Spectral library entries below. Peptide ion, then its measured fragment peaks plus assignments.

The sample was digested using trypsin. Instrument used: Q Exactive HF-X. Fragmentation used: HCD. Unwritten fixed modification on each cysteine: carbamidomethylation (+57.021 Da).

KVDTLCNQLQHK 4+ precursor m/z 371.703
101.073 : 0.28 (Imm-Q)
101.109 : 0.10 (a1)
102.057 : 0.08
110.073 : 0.57 (Imm-H)
111.046 : 0.10
116.018 : 0.21
120.082 : 0.22
129.056 : 0.16
129.067 : 0.09
129.104 : 0.96 (y1-18)
130.089 : 0.26 (y1-17)
132.078 : 0.07
133.045 : 1.00 (Imm-C(cam))
136.064 : 0.10
136.077 : 0.07
139.053 : 0.08
141.105 : 0.08
147.067 : 0.08
147.115 : 0.40 (y1)
155.083 : 0.09
156.079 : 0.19
167.120 : 0.14
169.100 : 0.08
171.079 : 0.11
172.074 : 0.21
175.122 : 0.24
183.115 : 0.11
183.152 : 0.11
184.074 : 0.11
185.131 : 0.14
187.146 : 0.12
197.131 : 0.11
199.625 : 0.07
200.106 : 0.11
200.178 : 0.14 (a2)
210.162 : 0.08 (b2-18)
213.624 : 0.12 (b4-18(2+))
215.142 : 0.16
218.532 : 0.08
222.138 : 0.26
225.126 : 0.08
227.107 : 0.21
228.174 : 0.13 (b2)
230.062 : 0.27
230.154 : 0.08
233.658 : 0.11
239.117 : 0.15
243.111 : 0.14
243.138 : 0.21
247.656 : 0.12
249.101 : 0.12
256.169 : 0.15
258.057 : 0.19
259.093 : 0.08
266.165 : 0.25 (y2-18)
275.085 : 0.33
284.176 : 0.53 (y2)
288.207 : 0.10
292.113 : 0.07
300.160 : 0.22
300.913 : 0.08
300.953 : 0.08
309.123 : 0.17
312.179 : 0.07
322.819 : 0.13
325.195 : 0.09 (b3-18)
343.202 : 0.19 (b3)
353.159 : 0.23
354.221 : 0.09
366.698 : 0.11
375.702 : 0.10 (y6-17(2+))
384.219 : 0.11 (y6(2+))
386.118 : 0.13
394.226 : 0.18 (y3-18)
395.208 : 0.20 (y3-17)
398.244 : 0.10
403.146 : 0.28 (internal-CNQ)
412.234 : 0.17 (y3)
416.255 : 0.31 (a4)
418.963 : 0.09
426.240 : 0.78 (b4-18)
443.734 : 0.07
444.252 : 0.88 (b4)
446.714 : 0.10
447.208 : 0.15
455.230 : 0.08
455.721 : 0.43 (y7-17(2+))
464.233 : 0.92 (y7(2+))
476.264 : 0.08
516.227 : 0.09 (internal-LCNQ)
524.285 : 0.08
525.321 : 0.32 (y4)
557.340 : 0.10 (b5)
630.327 : 0.20
635.370 : 0.08
636.363 : 0.20 (y5-17)
642.330 : 0.10
653.379 : 0.17 (y5)
767.424 : 0.10 (y6)
778.393 : 0.10
Chance of being right: 99%

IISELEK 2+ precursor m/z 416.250
101.073 : 0.05
101.109 : 0.04 (Imm-K)
110.073 : 0.02
129.104 : 0.75 (y1-18)
130.088 : 0.18 (y1-17)
136.078 : 0.02
143.120 : 0.07
147.115 : 0.31 (y1)
171.115 : 0.04
173.095 : 0.03
173.131 : 0.02 (internal-IS-28)
175.121 : 0.03
185.166 : 0.01
189.090 : 0.02 (internal-SE-28)
196.147 : 0.01
197.132 : 0.01
198.127 : 0.03
199.110 : 0.04
199.183 : 0.88 (a2)
201.090 : 0.02
201.126 : 0.08 (internal-IS)
204.136 : 0.02
212.094 : 0.02
214.158 : 0.03
215.141 : 0.02
216.137 : 0.03
217.085 : 0.17 (internal-SE)
218.731 : 0.02
227.179 : 0.14 (b2)
240.137 : 0.05
242.153 : 0.10
242.179 : 0.01
243.134 : 0.08
243.160 : 0.02
258.148 : 0.13 (y2-18)
260.201 : 0.09
276.159 : 0.19 (y2)
296.198 : 0.01 (b3-18)
300.939 : 0.03
301.134 : 0.02
312.160 : 0.05 (internal-ISE-18)
312.196 : 0.02
314.210 : 0.05 (b3)
317.222 : 0.02
330.169 : 0.19 (internal-ISE)
330.213 : 0.01
330.703 : 0.02
353.225 : 0.01
355.239 : 0.06
370.249 : 0.03
371.235 : 0.07 (y3-18)
372.184 : 0.02 (internal-ELE)
388.260 : 0.07
389.245 : 0.22 (y3)
390.253 : 0.03
398.267 : 0.02
398.758 : 0.01
406.780 : 0.06
407.273 : 0.29
414.218 : 0.02
418.495 : 0.02
425.258 : 0.01
426.284 : 0.02
431.220 : 0.03
440.259 : 0.01
441.201 : 0.02
441.263 : 0.01
442.263 : 0.06
443.266 : 0.07
459.214 : 0.08 (internal-SELE)
497.333 : 0.02
500.275 : 0.02 (y4-18)
501.346 : 0.06
502.348 : 0.09
518.288 : 0.03 (y4)
553.345 : 0.04
554.349 : 0.05
556.355 : 0.03
571.370 : 0.03
587.309 : 0.03 (y5-18)
602.334 : 0.04
605.322 : 1.00 (y5)
614.428 : 0.07
615.321 : 0.02
615.434 : 0.15
656.460 : 0.01
660.397 : 0.02
666.450 : 0.02
684.458 : 0.06
685.444 : 0.01
700.394 : 0.03 (y6-18)
701.466 : 0.12
702.324 : 0.02
702.468 : 0.68
702.568 : 0.01
702.609 : 0.02
711.449 : 0.01
712.451 : 0.06
713.463 : 0.02
718.407 : 0.36 (y6)
Chance of being right: 98%

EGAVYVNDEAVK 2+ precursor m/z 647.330
101.073 : 0.06
102.057 : 0.05 (a1)
104.161 : 0.04
110.073 : 0.04
129.104 : 0.16 (y1-18)
130.088 : 0.07 (y1-17)
136.078 : 0.33 (Imm-Y)
143.120 : 0.11 (internal-AV-28)
147.115 : 0.19 (y1)
157.136 : 0.07
169.063 : 0.09 (b2-18)
171.115 : 0.03 (internal-AV)
175.121 : 0.07
185.131 : 0.05
187.074 : 0.23 (b2)
187.147 : 0.11
197.131 : 0.06
204.136 : 0.03
211.146 : 0.03
212.106 : 0.15
215.142 : 0.30
225.126 : 0.03
228.137 : 0.06 (internal-GAV)
230.117 : 0.04 (a3)
235.147 : 0.16 (internal-VY-28)
240.101 : 0.14 (b3-18)
243.137 : 0.10
246.185 : 0.05 (y2)
258.112 : 0.59 (b3)
263.142 : 0.09 (internal-VY)
300.923 : 0.04
311.176 : 0.48
315.134 : 0.12
317.223 : 0.07 (y3)
326.176 : 0.10
329.187 : 0.16 (a4)
333.198 : 0.10
339.171 : 0.28 (b4-18)
344.187 : 0.06
357.182 : 0.12 (b4)
362.245 : 0.03
376.155 : 0.04
380.171 : 0.04
389.259 : 0.04
393.255 : 0.03
421.177 : 0.05
430.162 : 0.08 (internal-NDEA)
439.263 : 0.04
443.247 : 0.05
444.225 : 0.05
446.268 : 0.10 (y4)
451.213 : 0.06
461.261 : 0.04
469.239 : 0.05 (y8(2+))
473.221 : 0.04
474.234 : 0.04
475.223 : 0.03
501.216 : 0.04
502.239 : 0.09 (b5-18)
520.247 : 0.04 (b5)
525.298 : 0.07
525.799 : 0.11
529.230 : 0.08
561.296 : 0.07 (y5)
579.272 : 0.06
605.343 : 0.04
606.338 : 0.05
607.341 : 0.05
628.857 : 0.05
629.339 : 0.09
637.861 : 0.21
638.837 : 0.03
658.307 : 0.03 (y6-17)
675.342 : 0.40 (y6)
692.295 : 0.06
693.313 : 0.11
705.405 : 0.07
706.409 : 0.08
774.411 : 0.59 (y7)
785.343 : 0.06
791.371 : 0.05
817.437 : 0.03
833.449 : 0.04
834.448 : 0.10
835.451 : 0.20
836.452 : 0.24
863.383 : 0.03
879.428 : 0.03
937.475 : 1.00 (y8)
947.534 : 0.03
948.542 : 0.08
949.542 : 0.11
1013.457 : 0.06
1036.544 : 0.21 (y9)
1048.591 : 0.04
1049.589 : 0.09
1050.593 : 0.18
1051.581 : 0.03
1084.486 : 0.05
1107.571 : 0.03
Chance of being right: 99%

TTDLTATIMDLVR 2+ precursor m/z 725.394
102.055 : 0.03
112.077 : 0.04
113.283 : 0.04
117.093 : 0.07
120.083 : 0.20
129.104 : 0.06
130.088 : 0.21
133.088 : 0.12
136.078 : 0.12
141.068 : 0.04
143.120 : 0.05
147.115 : 0.05
153.093 : 0.04
157.099 : 0.08
157.136 : 0.05
159.079 : 0.04
161.119 : 0.06
169.137 : 0.04
171.116 : 0.05
173.094 : 0.05 (internal-TA)
175.108 : 0.28 (a2)
175.122 : 0.09 (y1)
185.095 : 0.17 (b2-18)
185.131 : 0.08
187.146 : 0.12 (internal-LT-28)
197.130 : 0.08 (internal-LT-18)
199.183 : 0.05
201.126 : 0.12 (internal-DL-28)
203.105 : 0.34 (b2)
215.142 : 0.11 (internal-LT)
217.084 : 0.05 (internal-TD)
228.137 : 0.06
229.121 : 0.09 (internal-DL)
232.144 : 0.05
233.134 : 0.04
245.134 : 0.04 (internal-IM)
254.153 : 0.05
256.131 : 0.04
272.164 : 0.07
276.138 : 0.14
284.164 : 0.04
297.123 : 0.05
300.123 : 0.44 (b3-18)
300.159 : 0.03
300.936 : 0.18
312.157 : 0.08 (internal-TDL-18)
318.134 : 0.75 (b3)
330.170 : 0.11 (internal-TDL)
374.155 : 0.04
383.198 : 0.04
387.277 : 0.22 (y3)
389.224 : 0.04
403.224 : 0.11 (a4)
413.208 : 0.10 (b4-18)
419.271 : 0.04
431.219 : 0.15 (b4)
472.212 : 0.05
484.246 : 0.04
496.247 : 0.07
501.280 : 0.04 (y9-18(2+))
502.302 : 0.10 (y4)
504.273 : 0.04 (a5)
510.238 : 0.06
514.256 : 0.13 (b5-18)
532.267 : 0.08 (b5)
533.284 : 0.04
549.269 : 0.05
567.285 : 0.07
585.292 : 0.06 (b6-18)
603.308 : 0.06 (b6)
609.301 : 0.05
615.333 : 0.05 (y5-18)
633.347 : 0.37 (y5)
668.325 : 0.05
680.344 : 0.08
686.344 : 0.06 (b7-18)
703.388 : 0.05
707.378 : 0.04
716.391 : 0.05 (parent-18(2+))
746.432 : 0.33 (y6)
806.414 : 0.05
847.481 : 0.74 (y7)
900.507 : 0.07 (y8-18)
918.324 : 0.04
918.522 : 0.88 (y8)
934.572 : 0.05
964.487 : 0.05
968.557 : 0.03
989.503 : 0.05
1001.546 : 0.05
1002.565 : 0.04
1019.328 : 0.05
1019.567 : 1.00 (y9)
1060.562 : 0.05
1065.530 : 0.07
1132.649 : 0.20 (y10)
1173.628 : 0.05
1174.647 : 0.05
1229.651 : 0.05
1247.677 : 0.36 (y11)
Chance of being right: 99%